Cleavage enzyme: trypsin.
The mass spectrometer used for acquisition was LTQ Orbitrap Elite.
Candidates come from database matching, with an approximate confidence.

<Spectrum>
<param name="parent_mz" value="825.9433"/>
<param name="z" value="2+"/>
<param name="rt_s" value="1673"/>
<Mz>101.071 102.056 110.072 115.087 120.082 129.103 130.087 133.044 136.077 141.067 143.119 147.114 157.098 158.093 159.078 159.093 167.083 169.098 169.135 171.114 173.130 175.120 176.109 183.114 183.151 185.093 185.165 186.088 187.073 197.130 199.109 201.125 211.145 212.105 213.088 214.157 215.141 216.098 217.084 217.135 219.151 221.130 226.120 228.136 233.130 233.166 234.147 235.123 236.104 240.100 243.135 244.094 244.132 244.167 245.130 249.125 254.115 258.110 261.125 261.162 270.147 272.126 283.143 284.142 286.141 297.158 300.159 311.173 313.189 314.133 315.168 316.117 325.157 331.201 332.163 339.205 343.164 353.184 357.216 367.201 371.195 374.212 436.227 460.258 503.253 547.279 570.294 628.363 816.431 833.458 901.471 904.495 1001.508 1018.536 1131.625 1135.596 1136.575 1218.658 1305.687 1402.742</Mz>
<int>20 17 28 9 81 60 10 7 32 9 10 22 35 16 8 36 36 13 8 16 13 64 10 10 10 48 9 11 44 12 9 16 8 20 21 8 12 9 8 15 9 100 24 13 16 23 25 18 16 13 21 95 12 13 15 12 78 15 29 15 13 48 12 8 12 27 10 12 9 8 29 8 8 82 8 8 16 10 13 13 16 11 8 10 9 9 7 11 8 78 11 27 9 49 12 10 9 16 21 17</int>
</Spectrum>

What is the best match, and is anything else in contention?
TFPSSINAPYIEGVR [confident]

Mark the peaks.
175.120: y_1; 460.258: y_4; 833.458: y_7; 904.495: y_8; 1018.536: y_9; 1131.625: y_10; 1218.658: y_11; 1305.687: y_12; 1402.742: y_13; 249.125: b_2; 158.093: y_1-17; 816.431: y_7-17; 1001.508: y_9-17; 221.130: a_2; 254.115: internal PSS-18; 272.126: internal PSS; 283.143: internal NAP; 286.141: internal EGV; 297.158: internal SIN-18; 300.159: internal IEG; 315.168: internal SIN; 332.163: internal FPS; 374.212: internal PYI; 503.253: internal PYIE; 570.294: internal PSSINA; 102.056: imm(E); 120.082: imm(F); 136.077: imm(Y)

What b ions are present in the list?
b2.

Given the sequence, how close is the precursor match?
The deviation from the calculated m/z of 825.9279 is +18.6 ppm.

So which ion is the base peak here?
m/z 221.130 is a_2: the first 2 residues (TF), charge 1+, minus CO.